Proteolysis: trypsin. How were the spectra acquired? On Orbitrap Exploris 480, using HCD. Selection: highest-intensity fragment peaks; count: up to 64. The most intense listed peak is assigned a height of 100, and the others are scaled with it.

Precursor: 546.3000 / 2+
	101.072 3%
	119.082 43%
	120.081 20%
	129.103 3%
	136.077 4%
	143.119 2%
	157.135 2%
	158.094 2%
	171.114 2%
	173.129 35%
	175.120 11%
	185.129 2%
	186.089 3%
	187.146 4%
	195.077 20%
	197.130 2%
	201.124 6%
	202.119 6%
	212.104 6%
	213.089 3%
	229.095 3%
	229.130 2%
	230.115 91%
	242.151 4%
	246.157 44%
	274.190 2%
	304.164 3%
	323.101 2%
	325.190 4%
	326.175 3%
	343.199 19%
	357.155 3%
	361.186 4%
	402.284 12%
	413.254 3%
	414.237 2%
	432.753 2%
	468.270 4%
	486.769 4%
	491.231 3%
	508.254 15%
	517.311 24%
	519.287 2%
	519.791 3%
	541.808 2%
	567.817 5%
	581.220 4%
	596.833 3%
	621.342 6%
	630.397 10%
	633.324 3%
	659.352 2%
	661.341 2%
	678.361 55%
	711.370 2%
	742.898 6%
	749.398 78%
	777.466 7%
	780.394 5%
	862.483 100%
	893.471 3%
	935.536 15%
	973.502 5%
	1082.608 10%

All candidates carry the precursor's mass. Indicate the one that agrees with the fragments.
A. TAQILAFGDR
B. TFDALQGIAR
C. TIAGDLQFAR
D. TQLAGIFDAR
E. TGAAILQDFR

D.

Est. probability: 0.99
Explained peaks:
- Q immonium, 101.072
- F immonium, 120.081
- GI-28 internal, 143.119
- LA-28 internal, 157.135
- y1-17, 158.094
- GI internal, 171.114
- y1, 175.120
- LA internal, 185.129
- a2, 202.119
- b2-18, 212.104
- b2-17, 213.089
- y2-17, 229.130
- b2, 230.115
- QL internal, 242.151
- y2, 246.157
- b3-18, 325.190
- b3-17, 326.175
- b3, 343.199
- y3, 361.186
- b4, 414.237
- y9-18^2, 486.769
- y4-17, 491.231
- y4, 508.254
- y5, 621.342
- y6, 678.361
- y7, 749.398
- y8, 862.483
Probably mixed in: SLNNQFASFIDKVR, 3+, precursor 546.96. Ions: b2 201.124, y2 274.190, y3 402.284, y4 517.311, y5 630.397, y6 777.466, y8 935.536, y9 1082.608